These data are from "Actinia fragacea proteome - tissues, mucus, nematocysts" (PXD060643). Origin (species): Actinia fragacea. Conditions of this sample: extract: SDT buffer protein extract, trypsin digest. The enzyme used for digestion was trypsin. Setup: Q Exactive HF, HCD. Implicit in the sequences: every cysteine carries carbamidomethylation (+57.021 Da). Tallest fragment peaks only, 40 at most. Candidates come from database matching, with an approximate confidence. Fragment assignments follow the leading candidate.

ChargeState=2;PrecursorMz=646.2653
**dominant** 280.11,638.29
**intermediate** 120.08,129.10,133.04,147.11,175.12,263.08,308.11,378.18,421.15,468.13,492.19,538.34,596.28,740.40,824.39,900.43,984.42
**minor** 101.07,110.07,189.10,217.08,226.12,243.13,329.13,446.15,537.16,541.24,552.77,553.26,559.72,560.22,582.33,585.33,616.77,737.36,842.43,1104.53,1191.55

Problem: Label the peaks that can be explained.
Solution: 120.08 imm(F) | 129.10 y1-H2O | 133.04 a1 | 147.11 y1 | 280.11 a2 | 308.11 b2 | 378.18 y3 | 421.15 int PYC | 468.13 b3 | 492.19 int PYCA | 537.16 b4-H2O | 541.24 y4 | 638.29 y5 | 737.36 y6 | 824.39 y7 | 984.42 y8

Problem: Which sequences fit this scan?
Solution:
1. CFCSVPYCAK [0.99]